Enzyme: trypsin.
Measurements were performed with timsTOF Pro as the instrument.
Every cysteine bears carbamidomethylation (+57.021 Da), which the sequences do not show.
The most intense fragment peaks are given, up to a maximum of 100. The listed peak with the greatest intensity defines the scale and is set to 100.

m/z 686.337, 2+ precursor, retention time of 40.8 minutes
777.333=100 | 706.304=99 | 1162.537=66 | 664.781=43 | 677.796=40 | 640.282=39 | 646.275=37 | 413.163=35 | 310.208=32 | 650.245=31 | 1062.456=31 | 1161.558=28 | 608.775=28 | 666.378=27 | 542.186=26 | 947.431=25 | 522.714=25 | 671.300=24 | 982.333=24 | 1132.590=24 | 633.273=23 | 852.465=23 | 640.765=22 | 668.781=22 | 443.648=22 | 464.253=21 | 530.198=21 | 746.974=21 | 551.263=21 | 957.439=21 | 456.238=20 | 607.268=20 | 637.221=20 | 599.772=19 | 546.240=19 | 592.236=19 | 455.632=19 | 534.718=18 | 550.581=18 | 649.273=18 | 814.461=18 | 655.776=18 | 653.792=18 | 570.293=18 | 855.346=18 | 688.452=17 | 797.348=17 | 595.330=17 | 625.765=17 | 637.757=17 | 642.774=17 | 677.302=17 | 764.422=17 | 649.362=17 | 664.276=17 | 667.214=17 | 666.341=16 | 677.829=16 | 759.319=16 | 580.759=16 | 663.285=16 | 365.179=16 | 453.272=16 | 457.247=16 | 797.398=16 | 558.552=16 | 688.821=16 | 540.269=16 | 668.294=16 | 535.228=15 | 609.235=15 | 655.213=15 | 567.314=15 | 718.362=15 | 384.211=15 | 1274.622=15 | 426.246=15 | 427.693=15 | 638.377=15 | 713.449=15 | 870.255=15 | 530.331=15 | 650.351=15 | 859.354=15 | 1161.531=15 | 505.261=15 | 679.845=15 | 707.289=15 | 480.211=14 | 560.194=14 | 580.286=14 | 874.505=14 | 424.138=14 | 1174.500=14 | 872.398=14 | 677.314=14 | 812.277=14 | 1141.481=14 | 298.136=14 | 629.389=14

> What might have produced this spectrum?
PIVDGLAPEDMSK [secure]

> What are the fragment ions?
777.33 y7
706.30 y6
413.16 int APED
310.21 b3
1062.46 y10
1161.56 y11
666.38 b7
947.43 y9
464.25 b5-18
592.24 y5-17
595.33 b6
677.83 p-17^2
759.32 y7-18
365.18 y3
1274.62 y12
480.21 y4
872.40 y8-18
298.14 int APE

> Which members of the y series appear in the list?
y3, y4, y6, y7, y9, y10, y11 and y12.

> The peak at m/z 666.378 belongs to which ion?
m/z 666.378 is b7: the first 7 residues (PIVDGLA), charge 1+.

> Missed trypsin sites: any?
Zero.

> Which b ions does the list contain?
b3, b6 and b7.